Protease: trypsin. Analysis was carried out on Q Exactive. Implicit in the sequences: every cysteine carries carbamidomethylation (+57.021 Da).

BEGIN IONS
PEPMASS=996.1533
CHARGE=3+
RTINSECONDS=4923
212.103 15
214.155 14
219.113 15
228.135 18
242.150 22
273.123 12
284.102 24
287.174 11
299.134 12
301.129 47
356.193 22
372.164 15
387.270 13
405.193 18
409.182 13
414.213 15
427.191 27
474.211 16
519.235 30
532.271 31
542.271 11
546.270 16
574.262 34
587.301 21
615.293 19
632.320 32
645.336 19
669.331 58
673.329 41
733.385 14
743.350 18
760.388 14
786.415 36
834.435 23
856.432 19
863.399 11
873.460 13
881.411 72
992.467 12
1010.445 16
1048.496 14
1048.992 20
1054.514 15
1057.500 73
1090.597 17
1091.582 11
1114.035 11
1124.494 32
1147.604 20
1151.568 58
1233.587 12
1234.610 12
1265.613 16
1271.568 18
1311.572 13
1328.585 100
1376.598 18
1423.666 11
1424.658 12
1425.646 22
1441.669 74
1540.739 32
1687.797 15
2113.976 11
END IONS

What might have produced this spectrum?
FAWNIQIPGGSQFVLGFNEPDHGEQAK
Probability correct: 99%
Other possibilities: none close

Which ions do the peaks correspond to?
1328.585 (y12), 1441.669 (y13), 1057.500 (y20^2), 881.411 (y8), 669.331 (y6), 301.129 (int WN), 574.262 (int PGGSQF), 632.320 (b5), 1540.739 (y14), 1124.494 (y10), 532.271 (y5), 519.235 (b4), 427.191 (int PGGSQ), 242.150 (int IQ), 356.193 (int NIQ), 1048.992 (y20-17^2), 856.432 (b7-17), 615.293 (b5-17), 743.350 (b6-17), 228.135 (int NI), 1271.568 (y11), 405.193 (b3), 1010.445 (y9), 1687.797 (y15), 414.213 (int WNI), 212.103 (int PGG), 219.113 (b2), 372.164 (int AWN), 214.155 (int IQ-28), 1048.496 (y20-18^2), 873.460 (b7), 299.134 (int PGGS), 1424.658 (y13-18 isotope), 1234.610 (y23^2), 1114.035 (y21^2), 1423.666 (y13-18), 2113.976 (y20), 863.399 (y8-18), 542.271 (int WNIQ)